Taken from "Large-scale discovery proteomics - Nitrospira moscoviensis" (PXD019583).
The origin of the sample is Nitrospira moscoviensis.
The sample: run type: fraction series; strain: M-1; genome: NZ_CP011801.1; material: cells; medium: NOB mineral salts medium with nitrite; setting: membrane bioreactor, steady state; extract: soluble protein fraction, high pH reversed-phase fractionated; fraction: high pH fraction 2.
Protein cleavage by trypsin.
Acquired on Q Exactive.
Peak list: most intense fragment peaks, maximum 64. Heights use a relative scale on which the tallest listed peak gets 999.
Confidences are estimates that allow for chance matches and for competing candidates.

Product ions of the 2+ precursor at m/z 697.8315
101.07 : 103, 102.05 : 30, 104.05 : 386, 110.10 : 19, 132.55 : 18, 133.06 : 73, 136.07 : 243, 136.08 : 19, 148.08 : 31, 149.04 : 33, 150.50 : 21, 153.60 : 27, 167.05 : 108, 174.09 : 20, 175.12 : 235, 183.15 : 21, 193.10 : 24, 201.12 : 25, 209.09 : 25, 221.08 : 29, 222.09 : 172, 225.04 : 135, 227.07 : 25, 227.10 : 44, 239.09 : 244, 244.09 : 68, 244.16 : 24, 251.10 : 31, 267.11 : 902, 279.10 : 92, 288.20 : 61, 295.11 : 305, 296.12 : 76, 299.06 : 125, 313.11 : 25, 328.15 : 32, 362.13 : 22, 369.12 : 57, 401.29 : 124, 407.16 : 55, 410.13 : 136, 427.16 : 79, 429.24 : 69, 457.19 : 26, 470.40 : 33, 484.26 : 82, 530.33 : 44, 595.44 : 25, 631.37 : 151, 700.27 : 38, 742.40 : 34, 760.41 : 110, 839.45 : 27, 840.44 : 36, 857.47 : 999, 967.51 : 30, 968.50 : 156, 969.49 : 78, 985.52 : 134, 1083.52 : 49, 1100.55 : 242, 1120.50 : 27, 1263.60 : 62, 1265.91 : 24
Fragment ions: y1 (175.12), y2 (288.20), y3 (401.29), y4 (530.33), y5 (631.37), y6 (760.41), y7 (857.47), y7^2 (429.24), y8 (985.52), y9 (1100.55), b2 (295.11), b3 (410.13), y6-H2O (742.40), y7-H2O (839.45), y7-NH3 (840.44), y8-H2O (967.51), y8-NH3 (968.50), y8-H2O^2 (484.26), y9-NH3 (1083.52), a2 (267.11), int. PE-H2O (209.09), int. PE (227.10), int. DQ (244.09), int. YD-CO (251.10), int. YD (279.10), int. PET (328.15), int. YDQ (407.16), int. PETE (457.19), immonium Q (101.07), immonium E (102.05), immonium M (104.05), immonium Y (136.07)
Best hit: MYDQPETELLR 99%
Modifications: none | Formula: C60H95N15O21S | Mass error: -4.5 ppm | Intensity explained: 74% | Cleavages seen: 9 of 10 | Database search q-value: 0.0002 | Neutral mass: 1393.648 Da | Order taken from the database: M1-Y2